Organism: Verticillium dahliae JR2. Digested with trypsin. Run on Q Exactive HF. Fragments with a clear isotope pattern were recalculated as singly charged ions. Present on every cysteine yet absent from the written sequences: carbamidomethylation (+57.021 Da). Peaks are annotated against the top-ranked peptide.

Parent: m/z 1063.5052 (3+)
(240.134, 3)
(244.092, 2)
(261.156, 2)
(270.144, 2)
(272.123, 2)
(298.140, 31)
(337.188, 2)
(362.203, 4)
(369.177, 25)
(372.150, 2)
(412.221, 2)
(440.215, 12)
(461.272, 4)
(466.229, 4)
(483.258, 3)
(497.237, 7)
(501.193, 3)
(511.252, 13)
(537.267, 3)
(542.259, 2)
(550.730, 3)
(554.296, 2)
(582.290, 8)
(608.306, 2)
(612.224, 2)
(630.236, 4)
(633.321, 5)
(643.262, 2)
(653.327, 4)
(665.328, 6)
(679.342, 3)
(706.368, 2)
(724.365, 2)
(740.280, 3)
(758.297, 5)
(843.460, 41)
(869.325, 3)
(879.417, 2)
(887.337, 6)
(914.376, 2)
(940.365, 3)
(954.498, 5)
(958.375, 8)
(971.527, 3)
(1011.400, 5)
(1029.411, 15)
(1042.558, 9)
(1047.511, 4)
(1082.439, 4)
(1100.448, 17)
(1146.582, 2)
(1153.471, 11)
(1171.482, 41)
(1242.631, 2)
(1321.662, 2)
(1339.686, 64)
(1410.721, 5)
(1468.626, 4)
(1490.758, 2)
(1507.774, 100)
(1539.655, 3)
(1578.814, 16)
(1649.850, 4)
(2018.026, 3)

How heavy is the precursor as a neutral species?
It comes to 3187.494 Da, via (m/z − 1.00728) × 3.

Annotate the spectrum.
261.156 y2+
362.203 y3+
461.272 y4+
633.321 y6+
843.460 y8+
1042.558 y10+
1242.631 y12+
1339.686 y13+
1410.721 y14+
1507.774 y15+
1578.814 y16+
1649.850 y17+
2018.026 y21+
244.092 b3+
372.150 b4+
501.193 b5+
630.236 b6+
758.297 b8+
887.337 b9+
958.375 b10+
1029.411 b11+
1100.448 b12+
1171.482 b13+
1468.626 b16+
1539.655 b17+
1490.758 y15-NH3+
612.224 b6-H2O+
740.280 b8-H2O+
869.325 b9-H2O+
940.365 b10-H2O+
1011.400 b11-H2O+
1082.439 b12-H2O+
1153.471 b13-H2O+
240.134 internal AAP
272.123 internal AEA
298.140 internal PAE
337.188 internal APAP
369.177 internal APAE
440.215 internal PAEAA
466.229 internal PAPAE
497.237 internal PAEAQ
511.252 internal PAEAAA
537.267 internal PAPAEA

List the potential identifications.
DGAQEEGAEAAAAPAEAAAPAPAEAQPLGDVTNK
Confidence in the match: 99%

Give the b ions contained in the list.
b3, b4, b5, b6, b8, b9, b10, b11, b12, b13, b16 and b17.